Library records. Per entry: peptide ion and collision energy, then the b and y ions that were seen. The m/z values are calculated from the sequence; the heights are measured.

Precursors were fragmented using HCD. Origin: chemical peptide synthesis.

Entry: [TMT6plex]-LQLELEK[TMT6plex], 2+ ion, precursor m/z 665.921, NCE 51
343.254 100 b1
376.276 29 y1
471.313 94 b2
505.318 11 y2
584.397 22 b3
618.402 7 y3
713.440 20 b4
747.445 3 y4
826.524 1 b5
860.529 1 y5

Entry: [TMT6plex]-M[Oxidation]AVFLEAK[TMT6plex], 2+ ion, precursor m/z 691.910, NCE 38
376.276 67 y1
377.206 37 b1
447.313 100 y2
448.243 26 b2
547.311 23 b3
576.355 72 y3
689.440 48 y4
694.380 12 b4
807.464 5 b5
836.508 54 y5
935.576 21 y6
1006.613 27 y7

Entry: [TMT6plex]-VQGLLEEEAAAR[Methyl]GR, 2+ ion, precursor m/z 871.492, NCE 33
175.119 40 y1
232.140 51 y2
329.239 100 b1
457.297 61 b2
514.319 28 b3
615.369 44 y6
627.403 44 b4
707.376 22 y13++
740.487 32 b5
744.411 42 y7
755.925 16 b12++
784.436 77 b13++
869.529 62 b6
873.454 46 y8
998.572 49 b7
1002.496 20 y9
1127.615 43 b8
1198.652 12 b9
1269.689 19 b10
1285.686 27 y12
1340.726 15 b11
1413.745 21 y13

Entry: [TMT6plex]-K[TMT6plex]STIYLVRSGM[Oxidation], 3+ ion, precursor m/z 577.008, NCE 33
166.053 36 y1
223.075 19 y2
294.218 34 b1++
310.107 9 y3
337.734 21 b2++
388.258 79 b3++
444.800 67 b4++
466.208 3 y4
526.331 85 b5++
565.276 8 y5
582.873 100 b6++
587.428 4 b1
632.407 57 b7++
678.360 13 y6
841.424 19 y7
888.592 5 b4
954.508 9 y8
1142.587 3 y10

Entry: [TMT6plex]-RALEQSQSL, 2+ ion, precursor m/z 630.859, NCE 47
132.102 63 y1
219.134 39 y2
350.221 100 b4++
386.271 36 b1
414.250 60 b5++
457.308 9 b2
457.766 34 b6++
521.796 12 b7++
565.312 1 b8++
570.393 13 b3
699.435 53 b4
827.494 15 b5
914.526 12 b6
1042.584 2 b7

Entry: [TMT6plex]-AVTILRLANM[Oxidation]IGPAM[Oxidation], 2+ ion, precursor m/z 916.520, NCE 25
166.053 14 y1
237.090 4 y2
301.207 19 b1
334.143 51 y3
391.165 88 y4
400.276 27 b2
501.323 10 b3
504.249 22 y5
614.407 13 b4
651.284 6 y6
664.900 8 b10++
721.442 32 b11++
727.492 12 b5
749.952 33 b12++
765.327 11 y7
833.997 100 b14++
996.677 6 b7
1067.714 17 b8
1105.549 3 y10
1181.757 6 b9
1218.633 4 y11
1328.792 5 b10
1432.765 5 y13
1441.876 17 b11
1498.898 12 b12
1531.833 4 y14

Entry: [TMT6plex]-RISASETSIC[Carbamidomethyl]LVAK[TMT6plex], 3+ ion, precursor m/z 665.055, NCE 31
273.694 2 y3++
376.276 43 y1
410.252 5 y5++
437.253 7 b6++
447.313 100 y2
466.794 1 y6++
487.777 11 b7++
531.293 48 b8++
546.381 83 y3
587.835 35 b9++
625.355 3 y9++
657.424 2 b4
659.465 33 y4
667.850 95 b10++
724.392 58 b11++
773.927 34 b12++
809.445 10 b13++
819.496 53 y5
873.499 7 b6
932.580 7 y6
974.547 5 b7
1019.612 3 y7
1061.579 17 b8
1120.660 2 y8
1174.663 19 b9
1334.694 5 b10
1447.778 5 b11

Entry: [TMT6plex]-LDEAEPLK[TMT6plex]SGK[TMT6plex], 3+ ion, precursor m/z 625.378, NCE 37
343.254 18 b1
376.276 9 y1
433.297 15 y2
439.297 13 y4++
458.281 47 b2
520.329 41 y3
544.366 100 y6++
587.324 24 b3
608.887 8 y7++
644.405 23 y8++
658.361 25 b4
677.903 20 b8++
708.927 32 y9++
721.419 6 b9++
749.930 3 b10++
766.440 29 y10++
787.404 59 b5
877.587 11 y4
884.456 5 b6
990.671 3 y5
997.540 7 b7
1087.724 18 y6
1216.767 4 y7

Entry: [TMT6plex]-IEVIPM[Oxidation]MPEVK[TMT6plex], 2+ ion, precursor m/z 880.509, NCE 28
343.254 13 b1
376.276 16 y1
472.297 20 b2
475.344 9 y2
538.788 6 y7++
571.365 39 b3
595.330 2 y8++
684.449 100 b4
701.440 20 y4
781.502 1 b5
832.480 5 y5
928.538 3 b6
979.515 1 y6
1059.578 6 b7
1076.568 51 y7
1189.652 6 y8
1285.673 2 b9
1288.721 3 y9
1384.742 2 b10
1417.763 3 y10

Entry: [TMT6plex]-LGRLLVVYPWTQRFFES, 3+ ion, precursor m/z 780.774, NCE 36
106.050 4 y1
278.692 24 b3++
335.234 8 b4++
343.254 10 b1
391.776 24 b5++
441.310 62 b6++
490.845 100 b7++
572.376 98 b8++
599.288 19 y9++
620.903 20 b9++
713.942 18 b10++
764.466 14 b11++
813.389 11 y6
828.495 6 b12++
881.613 22 b6
914.437 41 y7
980.682 29 b7
1100.516 27 y8
1143.745 24 b8
1197.569 77 y9
1360.632 13 y10
1459.700 6 y11

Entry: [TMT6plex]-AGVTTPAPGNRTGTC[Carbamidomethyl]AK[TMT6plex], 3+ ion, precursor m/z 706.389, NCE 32
301.207 59 b1
304.175 1 y3++
358.229 78 b2
376.276 38 y1
383.210 10 y5++
447.313 29 y2
457.297 82 b3
511.784 6 y7++
558.345 75 b4
568.806 4 y8++
607.344 29 y3
626.354 15 b11++
645.843 40 y10++
659.393 100 b5
676.878 1 b12++
681.362 9 y11++
705.389 3 b13++
708.391 18 y4
729.888 82 y12++
756.445 3 b6
765.413 46 y5
780.412 25 y13++
827.482 69 b7
830.936 40 y14++
835.928 4 b15++
866.460 50 y6
871.446 6 b16++
880.470 29 y15++
908.980 41 y16++
1095.600 6 b10
1193.626 3 y9
1290.679 19 y10
1361.716 7 y11
1458.768 34 y12
1559.816 6 y13
1660.864 12 y14